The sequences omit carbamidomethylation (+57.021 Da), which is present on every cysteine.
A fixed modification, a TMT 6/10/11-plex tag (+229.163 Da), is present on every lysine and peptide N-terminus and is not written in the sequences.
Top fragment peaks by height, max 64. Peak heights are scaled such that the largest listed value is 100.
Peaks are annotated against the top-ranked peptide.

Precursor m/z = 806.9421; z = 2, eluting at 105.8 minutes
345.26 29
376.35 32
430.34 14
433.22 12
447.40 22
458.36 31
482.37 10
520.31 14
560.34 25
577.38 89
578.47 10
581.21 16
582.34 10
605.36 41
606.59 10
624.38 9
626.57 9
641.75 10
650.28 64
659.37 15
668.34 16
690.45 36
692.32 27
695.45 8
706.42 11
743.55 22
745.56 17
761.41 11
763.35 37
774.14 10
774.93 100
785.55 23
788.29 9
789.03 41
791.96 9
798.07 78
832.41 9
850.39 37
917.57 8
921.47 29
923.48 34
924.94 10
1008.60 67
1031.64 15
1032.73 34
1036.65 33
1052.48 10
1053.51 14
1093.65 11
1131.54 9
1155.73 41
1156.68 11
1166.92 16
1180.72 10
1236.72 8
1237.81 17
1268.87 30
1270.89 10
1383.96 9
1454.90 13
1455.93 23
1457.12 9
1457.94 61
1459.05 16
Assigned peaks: 376.35 (y1+ +K), 433.22 (y2+ +G), 520.31 (y3+ +S), 690.45 (y5+ +IG), 850.39 (y6+ +C), 921.47 (y7+ +A), 1008.60 (y8+ +S), 1155.73 (y9+ +F), 345.26 (b1+ +D), 458.36 (b2+ +L), 605.36 (b3+ +F), 692.32 (b4+ +S), 763.35 (b5+ +A), 923.48 (b6+ +C), 1036.65 (b7+ +I), 1093.65 (b8+ +G), 1180.72 (b9+ +S), 560.34 (y4-NH3+), 430.34 (a2+), 577.38 (y4+ or a3+), 798.07 (prec-H2O++), 1156.68 (y9+ iso1)
Candidate: DLFSACIGSGK
Confidence: secure, 99%
Mods: only the fixed ones
Error: +0.0 ppm
Matched intensity: 49%
Backbone bonds with an ion: 10 of 10
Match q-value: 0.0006
Taxon: Paratrimastix pyriformis
Neutral mass: 1611.870 Da
Cleavage: one end was not made by the enzyme
Order not fixed by the main ion series: none

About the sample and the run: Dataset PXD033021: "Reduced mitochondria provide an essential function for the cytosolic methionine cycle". Organism: Paratrimastix pyriformis. The sample: material: cells; tmt channels: differential centrifugation subcellular fractions (LOPIT). The digestion used trypsin. Measured on Orbitrap Fusion (CID). Fragments were measured at unit resolution, so match them within 0.5 m/z.